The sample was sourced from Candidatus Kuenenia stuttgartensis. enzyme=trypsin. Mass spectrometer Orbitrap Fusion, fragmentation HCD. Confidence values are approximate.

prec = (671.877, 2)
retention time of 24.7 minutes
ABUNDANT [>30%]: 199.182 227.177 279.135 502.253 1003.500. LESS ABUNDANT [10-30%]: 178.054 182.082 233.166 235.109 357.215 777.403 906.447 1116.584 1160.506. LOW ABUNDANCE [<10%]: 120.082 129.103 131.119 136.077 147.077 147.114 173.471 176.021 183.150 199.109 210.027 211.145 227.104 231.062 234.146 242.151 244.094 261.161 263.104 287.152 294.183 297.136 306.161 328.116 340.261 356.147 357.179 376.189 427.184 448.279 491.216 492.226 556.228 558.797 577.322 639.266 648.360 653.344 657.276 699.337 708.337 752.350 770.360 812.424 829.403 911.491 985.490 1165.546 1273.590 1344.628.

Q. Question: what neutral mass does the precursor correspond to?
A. 1341.739 Da = 2 × (m/z − 1.00728).

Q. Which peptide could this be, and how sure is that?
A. LIIPEEAETLSK
Posterior probability: 99%

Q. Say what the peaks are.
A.
* 1003.500 = y9
* 227.177 = b2
* 502.253 = y9(2+)
* 199.182 = a2
* 1116.584 = y10
* 777.403 = y7
* 906.447 = y8
* 558.797 = y10(2+)
* 427.184 = internal-PEEA
* 556.228 = internal-PEEAE
* 448.279 = y4
* 211.145 = internal-IP
* 227.104 = internal-PE
* 356.147 = internal-PEE
* 648.360 = y6
* 183.150 = internal-IP-CO
* 199.109 = internal-PE-CO
* 129.103 = y1-H2O
* 985.490 = y9-H2O
* 234.146 = y2
* 657.276 = internal-PEEAET
* 147.114 = y1
* 577.322 = y5
* 340.261 = b3

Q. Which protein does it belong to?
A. Molybdopterin molybdenumtransferase (moeA, Q1PZY9, Kuenenia stuttgartiensis), residues 378 to 389.

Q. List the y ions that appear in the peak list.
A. y1, y2, y4, y5, y6, y7, y8, y9 and y10.

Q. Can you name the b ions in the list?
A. b2 and b3.